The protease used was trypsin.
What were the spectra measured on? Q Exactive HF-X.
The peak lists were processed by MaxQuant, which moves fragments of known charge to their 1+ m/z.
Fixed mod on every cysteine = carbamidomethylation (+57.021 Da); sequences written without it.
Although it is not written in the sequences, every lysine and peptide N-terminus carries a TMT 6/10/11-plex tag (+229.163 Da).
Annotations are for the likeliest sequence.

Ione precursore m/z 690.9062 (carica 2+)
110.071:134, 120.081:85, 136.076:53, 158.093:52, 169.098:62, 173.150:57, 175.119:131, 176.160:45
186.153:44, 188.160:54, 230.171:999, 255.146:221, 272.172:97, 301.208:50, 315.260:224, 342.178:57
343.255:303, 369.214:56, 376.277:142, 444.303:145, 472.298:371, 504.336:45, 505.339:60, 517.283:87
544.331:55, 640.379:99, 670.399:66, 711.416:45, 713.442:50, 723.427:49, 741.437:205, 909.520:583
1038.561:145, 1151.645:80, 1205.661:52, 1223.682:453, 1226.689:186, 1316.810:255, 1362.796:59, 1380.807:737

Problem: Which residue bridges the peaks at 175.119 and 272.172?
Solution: The gap is 97.053, which matches proline (P), residue mass 97.053.

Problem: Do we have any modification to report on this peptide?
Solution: Nope.

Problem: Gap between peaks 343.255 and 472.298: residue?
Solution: The separation is 129.043, consistent with glutamate (E) at residue mass 129.043.

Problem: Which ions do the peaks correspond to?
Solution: 175.119 y1, 272.172 y2, 640.379 y6, 711.416 y7, 1038.561 y10, 343.255 b1, 472.298 b2, 670.399 b4, 741.437 b5, 909.520 b7, 158.093 y1-NH3, 255.146 y2-NH3, 342.178 y3-NH3, 723.427 b5-H2O, 315.260 a1, 444.303 a2, 713.442 a5, 1380.807 p, 169.098 int. AP, 369.214 int. PALS, 230.171 intact tag

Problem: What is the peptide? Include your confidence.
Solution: LEPTAPALSPR
Match confidence: 0.99

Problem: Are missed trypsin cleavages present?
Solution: Missed cleavages: none.